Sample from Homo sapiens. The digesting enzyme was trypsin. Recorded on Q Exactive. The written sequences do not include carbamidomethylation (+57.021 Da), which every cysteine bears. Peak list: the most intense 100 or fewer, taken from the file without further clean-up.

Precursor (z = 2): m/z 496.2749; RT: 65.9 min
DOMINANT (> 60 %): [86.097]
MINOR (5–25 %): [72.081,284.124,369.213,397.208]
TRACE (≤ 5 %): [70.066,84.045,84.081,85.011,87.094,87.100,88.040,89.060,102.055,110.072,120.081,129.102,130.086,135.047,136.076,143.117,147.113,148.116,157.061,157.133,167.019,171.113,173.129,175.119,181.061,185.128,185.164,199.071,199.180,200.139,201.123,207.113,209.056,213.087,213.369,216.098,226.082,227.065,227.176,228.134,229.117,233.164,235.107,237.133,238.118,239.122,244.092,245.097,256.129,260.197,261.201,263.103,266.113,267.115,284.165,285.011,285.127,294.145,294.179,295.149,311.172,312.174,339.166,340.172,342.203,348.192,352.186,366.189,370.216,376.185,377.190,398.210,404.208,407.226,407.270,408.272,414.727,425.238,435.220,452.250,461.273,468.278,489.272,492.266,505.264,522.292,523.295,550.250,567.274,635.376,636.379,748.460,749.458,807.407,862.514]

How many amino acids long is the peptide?
The peptide has 8 residues.

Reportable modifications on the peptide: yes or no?
None.

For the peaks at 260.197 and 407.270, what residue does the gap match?
The residue mass of phenylalanine (F) is 147.068, which matches the gap of 147.073.

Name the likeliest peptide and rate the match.
ENLLDFIK - 0.99

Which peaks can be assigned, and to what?
Imm-E-H2O at 84.045, Imm-K-NH3 at 84.081, Imm-L/I at 86.097, Imm-L/I M+1 at 87.100, Imm-D at 88.040, a1 at 102.055, Imm-F at 120.081, y1-H2O at 129.102, y1-NH3 at 130.086, y1 at 147.113, y1 M+1 at 148.116, internal LL-CO at 199.180, internal NL-CO at 200.139, internal LD-CO at 201.123, a2 at 216.098, b2-H2O at 226.082, b2-NH3 at 227.065, internal LL at 227.176, internal NL at 228.134, internal LD at 229.117, internal DF-CO at 235.107, b2 at 244.092, b2 M+1 at 245.097, y2 at 260.197, y2 M+1 at 261.201, internal DF at 263.103, b3-H2O at 339.166, b3-H2O M+1 at 340.172, internal LLD at 342.203, internal LDF at 376.185, internal LDF M+1 at 377.190, y3 at 407.270, y3 M+1 at 408.272, b4-H2O at 452.250, internal LLDF at 489.272, y4-NH3 at 505.264, y4 at 522.292, y4 M+1 at 523.295, b5-H2O at 567.274, y5 at 635.376, y5 M+1 at 636.379, y6 at 748.460, y6 M+1 at 749.458

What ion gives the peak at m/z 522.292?
The peak at m/z 522.292 is y4: the last 4 residues (DFIK), charge 1+.

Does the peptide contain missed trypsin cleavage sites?
None.

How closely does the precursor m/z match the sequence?
Calculation gives m/z 496.2766, hence an error of -3.4 ppm.

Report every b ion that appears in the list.
b2.